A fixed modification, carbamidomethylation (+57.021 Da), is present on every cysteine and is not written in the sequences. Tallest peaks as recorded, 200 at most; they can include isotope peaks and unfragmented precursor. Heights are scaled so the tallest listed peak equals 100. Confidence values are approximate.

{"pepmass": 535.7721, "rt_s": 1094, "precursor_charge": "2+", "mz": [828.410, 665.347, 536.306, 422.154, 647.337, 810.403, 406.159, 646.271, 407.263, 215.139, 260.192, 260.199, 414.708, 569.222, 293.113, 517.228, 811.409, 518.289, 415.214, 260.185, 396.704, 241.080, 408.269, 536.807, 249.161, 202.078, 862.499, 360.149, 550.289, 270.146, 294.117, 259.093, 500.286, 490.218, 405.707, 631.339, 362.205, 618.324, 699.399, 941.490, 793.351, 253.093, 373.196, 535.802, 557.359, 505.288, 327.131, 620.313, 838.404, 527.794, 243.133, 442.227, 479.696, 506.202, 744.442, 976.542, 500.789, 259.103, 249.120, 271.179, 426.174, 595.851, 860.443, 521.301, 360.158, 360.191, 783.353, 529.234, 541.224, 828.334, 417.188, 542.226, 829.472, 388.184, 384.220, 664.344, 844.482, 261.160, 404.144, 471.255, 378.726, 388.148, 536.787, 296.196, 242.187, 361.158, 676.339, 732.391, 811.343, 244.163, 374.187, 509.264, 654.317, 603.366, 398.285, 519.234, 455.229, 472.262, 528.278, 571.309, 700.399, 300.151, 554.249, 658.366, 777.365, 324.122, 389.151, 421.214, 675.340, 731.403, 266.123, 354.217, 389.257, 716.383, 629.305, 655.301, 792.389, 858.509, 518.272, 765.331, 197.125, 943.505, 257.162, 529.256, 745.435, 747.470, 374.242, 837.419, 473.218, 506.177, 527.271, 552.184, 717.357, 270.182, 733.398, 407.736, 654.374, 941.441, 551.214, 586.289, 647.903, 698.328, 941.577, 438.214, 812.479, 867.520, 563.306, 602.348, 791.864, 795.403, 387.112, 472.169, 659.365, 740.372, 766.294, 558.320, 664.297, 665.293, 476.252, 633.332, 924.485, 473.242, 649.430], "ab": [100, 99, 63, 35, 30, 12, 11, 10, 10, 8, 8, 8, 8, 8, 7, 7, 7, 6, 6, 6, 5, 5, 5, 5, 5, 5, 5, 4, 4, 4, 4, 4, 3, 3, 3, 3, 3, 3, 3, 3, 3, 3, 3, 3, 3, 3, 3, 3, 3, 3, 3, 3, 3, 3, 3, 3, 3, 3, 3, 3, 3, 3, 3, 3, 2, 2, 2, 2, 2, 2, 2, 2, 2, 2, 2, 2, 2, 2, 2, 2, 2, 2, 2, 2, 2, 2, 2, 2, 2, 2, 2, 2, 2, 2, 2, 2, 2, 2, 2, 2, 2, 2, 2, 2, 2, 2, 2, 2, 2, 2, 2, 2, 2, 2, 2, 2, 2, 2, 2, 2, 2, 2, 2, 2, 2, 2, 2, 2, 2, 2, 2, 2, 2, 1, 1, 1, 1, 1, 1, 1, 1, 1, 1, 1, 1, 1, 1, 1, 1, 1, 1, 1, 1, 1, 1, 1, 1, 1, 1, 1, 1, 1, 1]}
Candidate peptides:
1. ELYEEFLK | confident
Calculated mass: 1069.5332 Da
Matched intensity: 54%
Bonds covered: 5 of 7
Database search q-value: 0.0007
Protein: D-aminoacyl-tRNA deacylase (DTD1, Q07648)
Protein positions: 105-112
Organism: Saccharomyces cerevisiae
Observed mass: 1069.530 Da
Residues the ladder does not order: L7-K8
Peak labels: a2 215.139 | internal-EE-H2O 241.080 | y2-H2O 242.187 | b2 243.133 | internal-EE 259.093 | y2 260.199 | internal-FL 261.160 | internal-YE 293.113 | internal-EEF-H2O 388.148 | b3-H2O 388.184 | internal-YEE-H2O 404.144 | y6-H2O(2+) 405.707 | internal-EEF 406.159 | y3 407.263 | y3 13C 408.269 | y6(2+) 414.708 | y6(2+) 13C 415.214 | internal-YEE 422.154 | y7(2+) 471.255 | b4-H2O 517.228 | y4-H2O 518.289 | internal-YEEF 569.222 | b5-H2O 646.271 | y5-H2O 647.337 | y5 665.347 | a6 783.353 | y6-H2O 810.403 | b6 811.343 | y6-H2O 13C 811.409 | y6 828.410 | y7 941.490

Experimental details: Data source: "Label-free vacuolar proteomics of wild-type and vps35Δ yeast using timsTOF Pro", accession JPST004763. Sampled organism(s): Saccharomyces cerevisiae. Conditions of this sample: strain: BY4741; material: isolated vacuoles; genotype: wild type; time: stationary phase. Digest: trypsin. Which instrument? timsTOF Pro.